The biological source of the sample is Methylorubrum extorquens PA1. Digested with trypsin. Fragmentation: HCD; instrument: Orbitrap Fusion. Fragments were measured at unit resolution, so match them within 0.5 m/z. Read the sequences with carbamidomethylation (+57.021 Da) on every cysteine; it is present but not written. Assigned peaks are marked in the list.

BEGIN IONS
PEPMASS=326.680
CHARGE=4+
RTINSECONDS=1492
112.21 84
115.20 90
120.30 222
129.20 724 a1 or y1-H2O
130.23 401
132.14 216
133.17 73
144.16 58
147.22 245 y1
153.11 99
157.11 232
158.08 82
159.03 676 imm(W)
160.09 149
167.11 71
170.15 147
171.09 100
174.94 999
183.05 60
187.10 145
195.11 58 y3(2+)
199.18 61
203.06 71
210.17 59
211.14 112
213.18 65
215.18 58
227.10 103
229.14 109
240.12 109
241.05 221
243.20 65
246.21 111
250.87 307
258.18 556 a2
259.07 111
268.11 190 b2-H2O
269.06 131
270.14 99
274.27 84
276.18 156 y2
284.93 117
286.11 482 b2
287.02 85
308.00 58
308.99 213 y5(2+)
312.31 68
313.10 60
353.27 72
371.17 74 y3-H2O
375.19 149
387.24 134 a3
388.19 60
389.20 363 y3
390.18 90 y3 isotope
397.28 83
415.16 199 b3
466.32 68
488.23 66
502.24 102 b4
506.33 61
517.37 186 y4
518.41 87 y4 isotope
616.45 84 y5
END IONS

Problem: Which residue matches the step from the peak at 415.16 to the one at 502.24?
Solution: Delta = 87.08; match: serine (S) (residue mass 87.03).

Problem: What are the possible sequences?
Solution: REESWVKLEK
Match confidence: almost certain, 99%

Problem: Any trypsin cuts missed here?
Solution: 2 missed: after R1 and K7.

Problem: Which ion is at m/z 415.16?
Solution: Identity of m/z 415.16: b3 - the first 3 residues (REE), charge 1+.

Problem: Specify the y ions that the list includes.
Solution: y1, y2, y3, y4 and y5.